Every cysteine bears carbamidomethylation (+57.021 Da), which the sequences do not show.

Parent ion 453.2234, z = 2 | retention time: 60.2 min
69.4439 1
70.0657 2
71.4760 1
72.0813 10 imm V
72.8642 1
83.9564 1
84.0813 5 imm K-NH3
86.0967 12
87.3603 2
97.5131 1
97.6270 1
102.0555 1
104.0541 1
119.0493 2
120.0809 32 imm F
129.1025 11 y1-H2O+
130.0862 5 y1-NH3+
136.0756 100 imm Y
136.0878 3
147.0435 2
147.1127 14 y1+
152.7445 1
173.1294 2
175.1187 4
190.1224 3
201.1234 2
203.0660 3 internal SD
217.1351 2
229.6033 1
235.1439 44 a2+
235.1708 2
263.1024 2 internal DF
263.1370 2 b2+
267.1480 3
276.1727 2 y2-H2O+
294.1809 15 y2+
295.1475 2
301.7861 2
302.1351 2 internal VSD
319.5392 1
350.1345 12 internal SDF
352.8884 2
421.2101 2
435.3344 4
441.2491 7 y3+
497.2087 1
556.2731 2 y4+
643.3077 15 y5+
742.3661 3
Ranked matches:
* YVSDFFK - 0.99
PTMs: none
Explained intensity: 80%
Cleavages seen: 5 of 6
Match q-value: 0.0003
Measured neutral mass: 904.432 Da
Order not shown by the fragments: Y1-V2

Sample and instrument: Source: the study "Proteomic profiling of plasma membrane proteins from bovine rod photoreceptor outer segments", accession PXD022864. The study covers Bos taurus and Mus musculus. Sample details: material: retina serial section; section number: 6. The proteins underwent trypsin digestion. Fragmentation was carried out by HCD, with Q Exactive HF as the instrument.